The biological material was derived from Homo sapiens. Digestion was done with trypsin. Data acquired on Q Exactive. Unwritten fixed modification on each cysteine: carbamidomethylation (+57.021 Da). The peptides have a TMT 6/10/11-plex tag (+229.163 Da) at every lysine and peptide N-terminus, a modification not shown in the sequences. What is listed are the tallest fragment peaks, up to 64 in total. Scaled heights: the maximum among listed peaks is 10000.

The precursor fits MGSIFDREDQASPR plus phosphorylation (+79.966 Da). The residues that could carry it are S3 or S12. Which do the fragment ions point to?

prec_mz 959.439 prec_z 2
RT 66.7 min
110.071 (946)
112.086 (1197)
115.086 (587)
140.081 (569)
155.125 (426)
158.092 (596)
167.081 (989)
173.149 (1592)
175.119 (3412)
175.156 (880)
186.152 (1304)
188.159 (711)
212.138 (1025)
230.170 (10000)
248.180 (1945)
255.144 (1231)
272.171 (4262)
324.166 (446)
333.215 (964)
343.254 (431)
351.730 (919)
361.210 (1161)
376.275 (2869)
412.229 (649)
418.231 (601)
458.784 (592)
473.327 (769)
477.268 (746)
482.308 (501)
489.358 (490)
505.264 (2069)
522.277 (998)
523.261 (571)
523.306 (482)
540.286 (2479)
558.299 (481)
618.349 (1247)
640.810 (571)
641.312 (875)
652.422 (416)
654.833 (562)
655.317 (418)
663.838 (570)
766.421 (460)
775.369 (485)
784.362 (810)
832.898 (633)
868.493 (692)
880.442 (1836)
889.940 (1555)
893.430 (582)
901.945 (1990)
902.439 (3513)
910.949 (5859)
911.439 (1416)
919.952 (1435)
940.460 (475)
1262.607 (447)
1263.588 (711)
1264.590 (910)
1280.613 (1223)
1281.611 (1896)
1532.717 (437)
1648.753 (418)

Ion evidence (b3+ at 505.264, b4+ at 618.349 and b6+ at 880.442) fits S12, not S3. The peptide is MGSIFDREDQAS[Phospho]PR; the site is S12.

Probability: 99%
Assigned peaks: 112.086: imm R-NH3 | 158.092: y1-NH3+ | 175.119: y1+ | 230.170: intact tag | 255.144: y2-NH3+ | 272.171: y2+ | 333.215: a1+ | 361.210: b1+ | 412.229: y4-H3PO4+ | 418.231: b2+ | 477.268: a3+ | 505.264: b3+ | 540.286: y5-H3PO4+ | 618.349: b4+ | 640.810: b9++ | 641.312: b9++ isotope | 655.317: y6-H3PO4+ | 784.362: y7-H3PO4+ | 880.442: b6+ | 940.460: y8-H3PO4+ | 1262.607: b9-H2O+ | 1263.588: b9-NH3+ | 1264.590: b9-NH3+ isotope | 1280.613: b9+ | 1281.611: b9+ isotope